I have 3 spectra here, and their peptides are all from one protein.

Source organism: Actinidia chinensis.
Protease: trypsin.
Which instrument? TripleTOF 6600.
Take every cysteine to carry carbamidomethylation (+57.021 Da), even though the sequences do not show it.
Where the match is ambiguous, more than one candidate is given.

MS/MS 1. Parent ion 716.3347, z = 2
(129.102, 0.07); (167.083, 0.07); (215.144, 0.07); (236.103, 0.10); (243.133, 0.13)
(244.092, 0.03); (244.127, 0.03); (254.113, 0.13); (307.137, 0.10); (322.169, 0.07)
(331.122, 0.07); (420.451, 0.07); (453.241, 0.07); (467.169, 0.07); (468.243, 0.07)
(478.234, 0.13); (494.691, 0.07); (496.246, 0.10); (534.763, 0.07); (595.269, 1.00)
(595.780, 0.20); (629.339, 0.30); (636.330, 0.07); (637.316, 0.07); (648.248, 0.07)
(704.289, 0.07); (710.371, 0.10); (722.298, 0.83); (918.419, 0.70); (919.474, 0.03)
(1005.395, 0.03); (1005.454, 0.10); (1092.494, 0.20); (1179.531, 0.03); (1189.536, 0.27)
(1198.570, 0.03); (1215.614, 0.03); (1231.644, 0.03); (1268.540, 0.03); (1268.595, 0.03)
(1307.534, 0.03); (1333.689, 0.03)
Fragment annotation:
m/z 467.169: y3 +CCK
m/z 722.298: y6 +PAS
m/z 918.419: y8 +PV
m/z 1005.454: y9 +S
m/z 1092.494: y10 +S
m/z 1189.536: y11 +P
m/z 595.269: y11++
m/z 243.133: b2 +EL
m/z 710.371: b7
m/z 129.102: y1-H2O
m/z 704.289: y6-H2O
m/z 496.246: b5-H2O
m/z 468.243: internal PSSPV
Peptide candidates:
- ELPSSPVPASCCK (confidence 99%)

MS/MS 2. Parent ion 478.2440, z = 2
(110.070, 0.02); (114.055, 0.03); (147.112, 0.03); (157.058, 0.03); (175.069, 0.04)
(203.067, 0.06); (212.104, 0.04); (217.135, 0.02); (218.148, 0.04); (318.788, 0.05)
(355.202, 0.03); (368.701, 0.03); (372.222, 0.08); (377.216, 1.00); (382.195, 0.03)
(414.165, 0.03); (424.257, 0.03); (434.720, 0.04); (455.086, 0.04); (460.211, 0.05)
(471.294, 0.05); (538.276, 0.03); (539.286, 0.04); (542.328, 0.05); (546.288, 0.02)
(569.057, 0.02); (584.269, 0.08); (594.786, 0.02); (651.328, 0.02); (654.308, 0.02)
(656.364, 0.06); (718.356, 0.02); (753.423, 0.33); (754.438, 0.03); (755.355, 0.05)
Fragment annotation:
m/z 147.112: y1 +K
m/z 372.222: y3 +PQ
m/z 471.294: y4 +V
m/z 542.328: y5 +A
m/z 656.364: y6 +N
m/z 753.423: y7 +P
m/z 377.216: y7++
m/z 203.067: b2 +SD
m/z 414.165: b4 +PN
m/z 584.269: b6 +AV
m/z 355.202: y3-NH3
m/z 368.701: y7-NH3++
m/z 175.069: a2
m/z 212.104: internal PN
Peptide candidates:
- SDPNAVPQK (confidence 99%)

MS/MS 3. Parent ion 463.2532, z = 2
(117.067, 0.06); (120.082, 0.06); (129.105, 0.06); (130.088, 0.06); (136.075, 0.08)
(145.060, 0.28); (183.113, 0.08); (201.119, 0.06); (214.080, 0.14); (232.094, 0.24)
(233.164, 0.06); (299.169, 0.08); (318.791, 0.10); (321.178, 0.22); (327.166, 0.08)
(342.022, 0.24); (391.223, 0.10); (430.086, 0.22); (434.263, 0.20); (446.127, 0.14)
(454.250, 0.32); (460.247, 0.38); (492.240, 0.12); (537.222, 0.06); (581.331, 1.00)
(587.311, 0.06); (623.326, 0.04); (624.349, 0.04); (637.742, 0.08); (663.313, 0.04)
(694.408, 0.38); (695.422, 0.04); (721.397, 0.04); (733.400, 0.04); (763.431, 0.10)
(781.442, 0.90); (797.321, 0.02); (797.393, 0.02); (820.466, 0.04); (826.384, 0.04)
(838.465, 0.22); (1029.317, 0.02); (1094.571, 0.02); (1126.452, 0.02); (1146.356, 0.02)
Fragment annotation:
m/z 321.178: y3 +SSK
m/z 434.263: y4 +L
m/z 581.331: y5 +F
m/z 694.408: y6 +L
m/z 781.442: y7 +S
m/z 391.223: y7++
m/z 838.465: y8 +G
m/z 145.060: b2 +SG
m/z 232.094: b3 +S
m/z 492.240: b5 +LF
m/z 130.088: y1-NH3
m/z 763.431: y7-H2O
m/z 820.466: y8-H2O
m/z 214.080: b3-H2O
m/z 327.166: b4-H2O
m/z 587.311: b6-H2O
m/z 117.067: a2
m/z 454.250: precursor-H2O++
m/z 120.082: imm(F)
Peptide candidates:
- SGSLFLSSK (confidence 99%)

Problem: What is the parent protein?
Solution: Rho GTPase-activating protein (CEY00_Acc12150, A0A2R6QYD4).

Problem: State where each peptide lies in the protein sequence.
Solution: SGSLFLSSK (37-45), SDPNAVPQK (69-77), ELPSSPVPASCCK (202-214).

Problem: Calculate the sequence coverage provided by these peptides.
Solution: Coverage by residue: 31 of 876 (4%).